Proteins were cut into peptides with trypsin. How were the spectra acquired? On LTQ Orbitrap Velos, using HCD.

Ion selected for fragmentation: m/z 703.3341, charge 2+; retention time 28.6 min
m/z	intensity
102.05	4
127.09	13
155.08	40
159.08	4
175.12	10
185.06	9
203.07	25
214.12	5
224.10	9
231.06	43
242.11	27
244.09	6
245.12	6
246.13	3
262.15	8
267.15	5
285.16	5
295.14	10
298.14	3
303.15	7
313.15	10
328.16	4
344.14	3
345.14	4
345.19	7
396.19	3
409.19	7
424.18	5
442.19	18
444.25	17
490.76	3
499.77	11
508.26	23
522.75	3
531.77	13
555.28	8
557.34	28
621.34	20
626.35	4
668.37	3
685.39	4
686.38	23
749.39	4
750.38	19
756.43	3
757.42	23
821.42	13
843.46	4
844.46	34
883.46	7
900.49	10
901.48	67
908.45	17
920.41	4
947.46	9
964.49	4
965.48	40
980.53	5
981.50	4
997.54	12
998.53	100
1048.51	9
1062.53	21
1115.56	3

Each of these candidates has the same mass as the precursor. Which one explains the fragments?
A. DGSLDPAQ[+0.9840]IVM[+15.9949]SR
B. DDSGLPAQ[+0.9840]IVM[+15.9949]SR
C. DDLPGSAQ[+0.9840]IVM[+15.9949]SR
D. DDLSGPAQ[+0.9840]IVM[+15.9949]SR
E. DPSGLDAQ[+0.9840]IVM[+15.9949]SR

Candidate C: DDLPGSAQ[+0.9840]IVM[+15.9949]SR. Matched b and y ions stand at 7 for A, 8 for B, 13 for C, 11 for D and 7 for E.

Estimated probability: 99%
Identified fragments: y1 (175.12) | a2 (203.07) | int(PGS-H2O) (224.10) | b2 (231.06) | int(PGS) (242.11) | y2-NH3 (245.12) | y2 (262.15) | int(PGSA) (313.15) | b3 (344.14) | int(GSAQ[+0.9840]) (345.14) | y3-CH4SO (345.19) | y3 (409.19) | int(PGSAQ[+0.9840]) (442.19) | y4-CH4SO (444.25) | y10-CH4SO++ (499.77) | y4 (508.26) | y10++ (531.77) | int(PGSAQ[+0.9840]I) (555.28) | y5-CH4SO (557.34) | y5 (621.34) | y6-CH4SO (686.38) | y6 (750.38) | y7-CH4SO (757.42) | y7 (821.42) | y8-CH4SO (844.46) | y9-CH4SO (901.48) | y8 (908.45) | y9-H2O (947.46) | y9 (965.48) | y10-CH4SO (998.53) | y10 (1062.53)